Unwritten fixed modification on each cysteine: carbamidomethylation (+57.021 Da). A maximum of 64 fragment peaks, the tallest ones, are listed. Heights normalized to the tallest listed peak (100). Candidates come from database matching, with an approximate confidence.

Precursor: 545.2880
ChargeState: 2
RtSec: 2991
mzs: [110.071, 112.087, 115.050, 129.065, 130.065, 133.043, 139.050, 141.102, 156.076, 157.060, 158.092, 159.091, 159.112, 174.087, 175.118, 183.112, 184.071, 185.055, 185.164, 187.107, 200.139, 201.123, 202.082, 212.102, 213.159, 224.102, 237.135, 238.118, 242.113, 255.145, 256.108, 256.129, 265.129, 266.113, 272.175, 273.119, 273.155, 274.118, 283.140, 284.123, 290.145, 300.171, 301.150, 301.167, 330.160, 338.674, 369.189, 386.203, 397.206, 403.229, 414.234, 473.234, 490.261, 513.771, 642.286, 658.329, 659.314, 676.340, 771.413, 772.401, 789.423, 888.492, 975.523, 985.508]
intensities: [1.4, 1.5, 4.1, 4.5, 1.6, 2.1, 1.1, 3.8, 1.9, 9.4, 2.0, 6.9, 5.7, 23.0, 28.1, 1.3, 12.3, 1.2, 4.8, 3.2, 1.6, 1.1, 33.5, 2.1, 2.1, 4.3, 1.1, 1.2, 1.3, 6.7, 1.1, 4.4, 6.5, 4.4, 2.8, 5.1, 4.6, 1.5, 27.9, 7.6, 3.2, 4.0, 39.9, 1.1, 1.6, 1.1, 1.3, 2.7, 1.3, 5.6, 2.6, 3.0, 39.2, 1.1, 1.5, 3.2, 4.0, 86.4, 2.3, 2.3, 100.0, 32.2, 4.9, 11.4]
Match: NSVLWSLDR [high, 99%]
Chemical formula: C48H76N14O15; Share of listed intensity explained: 87%; Cleavages seen: 8 of 8; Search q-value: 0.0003; Neutral mass: 1088.561 Da; Order not shown by the fragments: none
Fragment matches: 789.423 is y6, 676.340 is y5, 301.150 is b3, 490.261 is y4, 202.082 is b2, 888.492 is y7, 175.118 is y1, 283.140 is b3-H2O, 174.087 is a2, 184.071 is b2-H2O, 284.123 is b3-NH3, 159.091 is Imm-W, 159.112 is int. SV-CO, 403.229 is y3, 273.119 is y2-NH3, 975.523 is y8, 185.164 is int. VL-CO, 273.155 is a3, 300.171 is int. LW, 659.314 is y5-NH3, 290.145 is y2, 187.107 is int. SV, 658.329 is y5-H2O, 473.234 is y4-NH3, 272.175 is int. LW-CO, 386.203 is y3-NH3, 414.234 is b4, 772.401 is y6-NH3, 771.413 is y6-H2O, 213.159 is int. VL, 158.092 is y1-NH3, 330.160 is y5-NH3++, 112.087 is Imm-R-NH3, 274.118 is int. WS, 183.112 is int. SL-H2O, 397.206 is b4-NH3, 185.055 is b2-NH3, 256.108 is int. WS-H2O, 338.674 is y5++, 201.123 is int. SL

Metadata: The study tests bulk oilseed protein isolates from rapeseed, cottonseed and soybean as cheap replacements for recombinant albumin in serum-free media for bovine muscle stem cells. The isolates were characterized by shotgun proteomics to relate their protein composition to their function in culture. Conditions of this sample: organism: Brassica napus; material: rapeseed protein isolate; extract: alkaline extraction, acid precipitation, soluble at pH 7.2, ultrafiltration 3 kDa. The peptides come from proteins digested with trypsin. Which instrument and fragmentation? Orbitrap Exploris 480 and HCD.